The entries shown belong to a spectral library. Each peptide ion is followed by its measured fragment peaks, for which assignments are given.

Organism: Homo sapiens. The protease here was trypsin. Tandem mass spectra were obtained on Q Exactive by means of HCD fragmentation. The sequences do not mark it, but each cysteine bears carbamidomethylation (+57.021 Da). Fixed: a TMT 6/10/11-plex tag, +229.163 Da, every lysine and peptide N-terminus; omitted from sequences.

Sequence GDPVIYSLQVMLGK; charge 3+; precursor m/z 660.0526
> 120.081 ... 8
> 136.076 ... 35 <Y immonium>
> 155.118 ... 5
> 173.122 ... 1
> 173.128 ... 12 <int. SL-CO>
> 175.119 ... 2
> 175.157 ... 1
> 183.113 ... 5 <int. SL-H2O>
> 188.160 ... 1
> 200.140 ... 6 <int. QV-CO>
> 201.123 ... 8 <int. SL>
> 203.121 ... 2
> 216.065 ... 1
> 217.136 ... 2
> 218.237 ... 1
> 223.108 ... 4 <int. YS-CO>
> 228.134 ... 2 <int. QV>
> 230.159 ... 1
> 230.170 ... 26 <tag ion>
> 233.092 ... 12 <int. YS-H2O>
> 242.150 ... 10 <int. LQ>
> 248.180 ... 5
> 249.160 ... 2
> 251.102 ... 4 <int. YS>
> 285.675 ... 1
> 287.191 ... 2 <b(1)>
> 299.673 ... 2
> 329.182 ... 6 <int. SLQ>
> 346.176 ... 23 <int. IYS-H2O>
> 356.215 ... 14
> 364.186 ... 3 <int. IYS>
> 376.275 ... 33 <y(1)>
> 401.215 ... 1
> 402.218 ... 45 <b(2)>
> 432.293 ... 4
> 433.297 ... 92 <y(2)>
> 437.746 ... 9
> 442.326 ... 1
> 464.295 ... 1
> 472.257 ... 12 <int. LQVM>
> 481.262 ... 4 <b(3)-H2O>
> 489.358 ... 9
> 492.245 ... 2 <int. YSLQ>
> 499.272 ... 11 <b(3)>
> 519.256 ... 1
> 528.799 ... 2
> 545.378 ... 1
> 546.381 ... 44 <y(3)>
> 570.344 ... 17 <a(4)>
> 597.338 ... 5
> 598.340 ... 100 <b(4)>
> 602.445 ... 2
> 658.353 ... 8
> 677.422 ... 45 <y(4)>
> 683.430 ... 12 <a(5)>
> 710.420 ... 2
> 711.424 ... 87 <b(5)>
> 717.467 ... 1
> 738.075 ... 1
> 774.490 ... 4
> 776.489 ... 19 <y(5)>
> 777.424 ... 4
> 789.444 ... 2
> 805.421 ... 15
> 846.494 ... 2 <a(6)>
> 874.488 ... 18 <b(6)>
> 887.525 ... 2 <y(6)-NH3>
> 904.548 ... 4 <y(6)>
> 918.508 ... 5
> 933.525 ... 2 <a(7)>
> 942.508 ... 2
> 943.508 ... 35 <b(7)-H2O>
> 961.521 ... 20 <b(7)>
> 1056.594 ... 4 <b(8)-H2O>
> 1074.604 ... 7 <b(8)>
> 1202.655 ... 7 <b(9)>
> 1285.518 ... 1
> 1432.743 ... 1
> 1515.002 ... 2
> 1930.628 ... 1
Est. probability: 99%

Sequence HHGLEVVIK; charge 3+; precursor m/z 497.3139
> 120.081 ... 5
> 136.076 ... 9
> 143.118 ... 6
> 157.109 ... 2
> 158.092 ... 5
> 166.061 ... 4
> 171.113 ... 4
> 173.149 ... 5
> 175.119 ... 15
> 175.156 ... 5
> 176.159 ... 7
> 181.097 ... 2
> 186.153 ... 2
> 188.160 ... 6
> 195.087 ... 2
> 201.124 ... 2
> 209.140 ... 5
> 220.108 ... 2
> 229.167 ... 2
> 230.170 ... 71 <tag ion>
> 237.134 ... 5
> 237.167 ... 2
> 238.650 ... 7
> 243.134 ... 2
> 247.177 ... 4
> 247.197 ... 7
> 248.181 ... 100
> 252.648 ... 19 <b(2) 2+>
> 267.160 ... 7
> 268.092 ... 2
> 273.212 ... 2
> 281.158 ... 51 <b(3) 2+>
> 286.103 ... 2
> 287.192 ... 2
> 303.223 ... 5
> 313.244 ... 2
> 315.202 ... 2
> 316.218 ... 5
> 317.204 ... 2
> 323.703 ... 21
> 337.700 ... 18 <b(4) 2+>
> 339.234 ... 3 <a(1)>
> 344.213 ... 34
> 345.197 ... 2
> 354.225 ... 2
> 365.239 ... 2
> 367.229 ... 28 <b(1)>
> 376.276 ... 59 <y(1)>
> 379.578 ... 9
> 388.224 ... 5
> 393.216 ... 2 <b(5)-H2O 2+>
> 402.222 ... 37 <b(5) 2+>
> 416.232 ... 8
> 417.920 ... 2
> 429.302 ... 17
> 437.758 ... 2
> 445.259 ... 2
> 451.756 ... 5 <b(6) 2+>
> 457.268 ... 2
> 457.297 ... 36
> 460.224 ... 2
> 465.771 ... 12
> 473.256 ... 14
> 473.328 ... 21
> 477.252 ... 2
> 489.360 ... 40 <y(2)>
> 500.335 ... 12
> 504.289 ... 8 <b(2)>
> 504.330 ... 3
> 528.293 ... 2
> 530.350 ... 8
> 561.310 ... 7 <b(3)>
> 568.863 ... 4
> 570.382 ... 22
> 575.379 ... 6
> 587.328 ... 5
> 588.283 ... 6
> 588.429 ... 20 <y(3)>
> 600.332 ... 5
> 609.339 ... 4
> 613.351 ... 5
> 629.338 ... 6
> 645.376 ... 4
> 655.855 ... 2
> 656.355 ... 2
> 658.902 ... 2
> 660.405 ... 2
> 666.379 ... 2
> 666.927 ... 2
> 668.429 ... 2
> 673.363 ... 5
> 674.395 ... 4 <b(4)>
> 678.369 ... 2
> 685.336 ... 29
> 687.496 ... 7 <y(4)>
> 752.484 ... 2
> 784.402 ... 4
> 803.436 ... 7 <b(5)>
> 816.540 ... 4 <y(5)>
> 970.501 ... 2
Est. probability: 99%